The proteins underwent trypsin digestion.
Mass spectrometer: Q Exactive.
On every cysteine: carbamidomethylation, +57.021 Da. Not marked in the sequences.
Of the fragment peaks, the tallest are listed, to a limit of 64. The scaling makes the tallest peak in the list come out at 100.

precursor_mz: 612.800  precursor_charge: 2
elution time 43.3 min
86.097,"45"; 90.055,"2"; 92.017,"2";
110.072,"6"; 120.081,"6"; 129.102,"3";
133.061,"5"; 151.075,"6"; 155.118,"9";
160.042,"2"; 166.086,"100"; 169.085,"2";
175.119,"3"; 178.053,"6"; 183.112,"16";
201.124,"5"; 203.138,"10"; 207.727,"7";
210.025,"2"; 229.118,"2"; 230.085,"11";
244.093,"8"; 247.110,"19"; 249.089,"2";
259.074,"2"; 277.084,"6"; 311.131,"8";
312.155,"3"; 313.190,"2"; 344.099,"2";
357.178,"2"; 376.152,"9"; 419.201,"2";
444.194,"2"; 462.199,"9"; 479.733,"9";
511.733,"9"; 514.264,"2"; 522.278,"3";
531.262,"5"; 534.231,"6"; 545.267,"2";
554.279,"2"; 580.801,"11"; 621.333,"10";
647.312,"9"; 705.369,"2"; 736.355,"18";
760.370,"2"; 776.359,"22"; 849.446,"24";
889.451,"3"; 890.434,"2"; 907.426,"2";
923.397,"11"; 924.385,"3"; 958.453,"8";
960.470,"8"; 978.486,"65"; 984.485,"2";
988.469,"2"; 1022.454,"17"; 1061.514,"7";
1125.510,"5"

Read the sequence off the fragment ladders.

The precursor has m/z 612.800 and charge 2+, which gives a neutral mass of 1223.585 Da.

y series, C-terminal end first, starting from the mass of water plus a proton (19.018):
y1 90.055: +71.037 = A
y2 203.138: +113.083 = L/I
y 621.333: +418.195 = residues left unassigned
y 736.355: +115.022 = D
y 849.446: +113.091 = L/I
y 978.486: +129.040 = E
y 1125.510: +147.024 = M(+15.99)
How far from the last y ion to MH+? 99.08 = V

b series, read from the N-terminus, starting from a proton (1.007):
b2 247.110: +246.103 = a gap consistent with M(+15.99) + V
b3 376.152: +129.042 = E
b 760.370: +384.218 = residues left unassigned
b 907.426: +147.056 = F
b 1022.454: +115.028 = D
Mass difference, last b ion to MH+ minus H2O: 184.13 = a gap consistent with A + L/I

From b 760.370, y 621.333 and the neutral mass: 156.10 = R

We match the spectrum to VM(+15.99)ELDRFDLA, calculated mass 1223.586 Da. The steps do not tell L from I, so the letters chosen there are not shown by the ladders.

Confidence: 0.99
Annotation:
ion	m/z
y1	90.055
y2	203.138
y5	621.333
y6	736.355
y7	849.446
y8	978.486
y9	1125.510
b2	247.110
b3	376.152
b6	760.370
b7	907.426
b8	1022.454
b8 2+	511.733
y8-H2O	960.470
y9-CH4SO	1061.514
b2-CH4SO	183.112
b3-CH4SO	312.155
b8-CH4SO	958.453
prec-CH4SO 2+	580.801
int LD-CO	201.124
int LD	229.118
int M(+15.99)E-CO	249.089
int M(+15.99)E-H2O	259.074
int M(+15.99)E	277.084
int DRF	419.201
int ELDR	514.264
int DRFD	534.231
imm L/I	86.097
imm F	120.081